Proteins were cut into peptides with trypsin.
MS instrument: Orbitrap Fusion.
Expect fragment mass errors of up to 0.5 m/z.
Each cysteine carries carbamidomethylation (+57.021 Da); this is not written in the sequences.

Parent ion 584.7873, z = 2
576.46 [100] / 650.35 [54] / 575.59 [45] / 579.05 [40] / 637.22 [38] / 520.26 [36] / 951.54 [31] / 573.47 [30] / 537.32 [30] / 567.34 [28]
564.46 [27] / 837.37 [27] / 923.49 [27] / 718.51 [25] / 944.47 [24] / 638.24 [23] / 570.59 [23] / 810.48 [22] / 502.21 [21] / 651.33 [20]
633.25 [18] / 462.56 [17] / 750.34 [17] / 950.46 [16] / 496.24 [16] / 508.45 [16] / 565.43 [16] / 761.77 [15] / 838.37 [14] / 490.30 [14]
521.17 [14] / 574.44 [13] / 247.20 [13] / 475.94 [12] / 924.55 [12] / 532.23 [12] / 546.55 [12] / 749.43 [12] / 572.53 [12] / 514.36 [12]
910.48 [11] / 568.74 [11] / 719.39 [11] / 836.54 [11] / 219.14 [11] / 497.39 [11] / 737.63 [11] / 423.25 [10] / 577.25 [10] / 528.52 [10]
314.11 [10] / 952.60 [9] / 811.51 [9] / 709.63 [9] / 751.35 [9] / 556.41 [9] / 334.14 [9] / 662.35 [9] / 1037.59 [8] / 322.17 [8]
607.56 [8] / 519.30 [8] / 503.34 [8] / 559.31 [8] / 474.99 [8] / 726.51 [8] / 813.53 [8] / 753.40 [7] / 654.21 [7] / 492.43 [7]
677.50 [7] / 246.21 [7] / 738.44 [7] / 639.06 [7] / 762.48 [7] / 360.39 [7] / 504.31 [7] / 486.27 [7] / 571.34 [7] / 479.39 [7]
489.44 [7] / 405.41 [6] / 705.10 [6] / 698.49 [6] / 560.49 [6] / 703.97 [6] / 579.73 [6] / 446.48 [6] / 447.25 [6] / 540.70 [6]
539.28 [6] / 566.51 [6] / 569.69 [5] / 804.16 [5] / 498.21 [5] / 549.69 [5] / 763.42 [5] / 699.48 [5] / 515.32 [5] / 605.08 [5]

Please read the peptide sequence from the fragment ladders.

The precursor appears at m/z 584.7873 with charge 2+; its neutral mass is 1167.560 Da.

y ions read from the C-terminal end; the starting point is water plus a proton (19.018):
y2 246.21: +227.19 = a mass that would fit A + R, or K/Q + V, or L/I + N
y4 490.30: +244.09 = a mass that would fit D + E, or F + P, or L/I + M, or M(+15.99) + P
y5 637.22: +146.92 = F
y6 750.34: +113.12 = L/I
y7 837.37: +87.03 = S
y8 950.46: +113.09 = L/I
y9 1037.59: +87.13 = S
Gap between the last y ion and the whole peptide (MH+): 130.98 = M

Take a proton (1.007) as the start and read the b series from the N-terminus:
b2 219.14: +218.13 = a mass that would fit A + F, or A + M(+15.99), or M + S
b(n) 532.23: +313.09 = a gap, not read here
b(n) 923.49: +391.26 = a gap, not read here
The last b ion falls 227.07 short of MH+ minus water, which corresponds to a mass that would fit A + R, or K/Q + V, or L/I + N

Partial sequence: MSLSLF(244.09 Da)(227.19 Da). Leu and Ile weigh the same, so both are written L.

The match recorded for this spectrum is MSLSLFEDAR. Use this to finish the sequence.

244.09: ED, 244.070 by calculation
227.19: AR, 227.138 by calculation
Calculated mass 1167.559 Da; observed 1167.560 Da.

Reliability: confident
Fragment assignments: 219.14 is b2 | 246.21 is y2 | 314.11 is b3-H2O | 475.94 is y8++ | 490.30 is y4 | 519.30 is y9++ | 532.23 is b5 | 575.59 is precursor-H2O++ | 637.22 is y5 | 750.34 is y6 | 751.35 is y6 isotope | 837.37 is y7 | 838.37 is y7 isotope | 923.49 is b8 | 924.55 is b8 isotope | 950.46 is y8 | 1037.59 is y9